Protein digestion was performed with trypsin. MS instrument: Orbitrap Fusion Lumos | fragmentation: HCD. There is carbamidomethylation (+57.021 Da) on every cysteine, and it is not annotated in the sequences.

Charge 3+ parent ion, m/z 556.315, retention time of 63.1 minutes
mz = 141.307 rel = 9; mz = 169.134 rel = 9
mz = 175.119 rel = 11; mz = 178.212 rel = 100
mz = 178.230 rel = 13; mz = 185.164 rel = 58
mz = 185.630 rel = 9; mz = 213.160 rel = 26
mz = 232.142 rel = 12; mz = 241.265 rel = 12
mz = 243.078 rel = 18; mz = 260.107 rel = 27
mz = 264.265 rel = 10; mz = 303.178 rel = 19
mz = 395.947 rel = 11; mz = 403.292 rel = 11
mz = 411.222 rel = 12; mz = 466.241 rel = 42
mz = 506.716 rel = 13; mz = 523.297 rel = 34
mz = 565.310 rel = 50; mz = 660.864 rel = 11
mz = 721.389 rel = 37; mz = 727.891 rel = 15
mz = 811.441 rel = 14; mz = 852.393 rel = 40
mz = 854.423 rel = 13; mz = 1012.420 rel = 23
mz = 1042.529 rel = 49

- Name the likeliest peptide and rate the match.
  1. LVLGK[GG]GTYGVVYAGR - confident, 99%

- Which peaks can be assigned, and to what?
  175.119 [y1], 232.142 [y2], 303.178 [y3], 466.241 [y4], 565.310 [y5], 1042.529 [y10], 727.891 [y13 2+], 213.160 [b2], 185.164 [a2]